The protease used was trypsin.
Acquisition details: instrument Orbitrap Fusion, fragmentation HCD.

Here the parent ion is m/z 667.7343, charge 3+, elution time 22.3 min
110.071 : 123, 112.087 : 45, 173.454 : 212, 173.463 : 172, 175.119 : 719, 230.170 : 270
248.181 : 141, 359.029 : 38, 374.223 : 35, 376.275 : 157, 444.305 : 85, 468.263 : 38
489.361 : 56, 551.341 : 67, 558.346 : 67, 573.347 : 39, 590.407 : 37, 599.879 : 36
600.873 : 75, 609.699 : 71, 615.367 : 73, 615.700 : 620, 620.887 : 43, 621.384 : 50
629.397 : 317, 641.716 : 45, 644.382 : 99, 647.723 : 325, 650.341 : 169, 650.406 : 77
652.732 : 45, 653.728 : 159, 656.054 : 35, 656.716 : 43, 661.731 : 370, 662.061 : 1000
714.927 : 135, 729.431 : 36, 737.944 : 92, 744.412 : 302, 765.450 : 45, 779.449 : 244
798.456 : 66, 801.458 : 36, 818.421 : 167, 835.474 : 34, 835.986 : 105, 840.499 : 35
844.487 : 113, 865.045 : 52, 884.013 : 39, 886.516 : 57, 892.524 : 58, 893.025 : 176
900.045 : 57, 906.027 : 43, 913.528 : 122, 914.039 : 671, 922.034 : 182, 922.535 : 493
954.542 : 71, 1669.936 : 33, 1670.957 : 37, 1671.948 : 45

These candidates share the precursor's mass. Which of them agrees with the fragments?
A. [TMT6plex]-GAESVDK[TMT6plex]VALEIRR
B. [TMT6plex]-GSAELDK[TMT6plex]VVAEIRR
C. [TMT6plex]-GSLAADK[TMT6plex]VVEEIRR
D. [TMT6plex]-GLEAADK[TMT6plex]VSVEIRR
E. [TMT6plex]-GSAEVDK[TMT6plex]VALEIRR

C = [TMT6plex]-GSLAADK[TMT6plex]VVEEIRR.

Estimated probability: 0.99
Fragment matches: y_1 175.119, y_3 444.305, y_4 573.347, y_6 801.458, y_8 2+ 629.397, b_2 374.223, b_4 558.346, b_6 744.412, b_7 2+ 551.341, b_8 2+ 600.873, b_9 2+ 650.406, b_10 2+ 714.927, b_11 2+ 779.449, b_12 1670.957, b_12 2+ 835.986, b_13 2+ 914.039, y_8-NH3 2+ 620.887, p-H2O 3+ 661.731, p-NH3 3+ 662.061, int(AADK[TMT6plex]) 615.367, R-NH3 immonium 112.087, tag ion 230.170, y_8-NH3 2+ 13C 621.384, b_12 13C 1671.948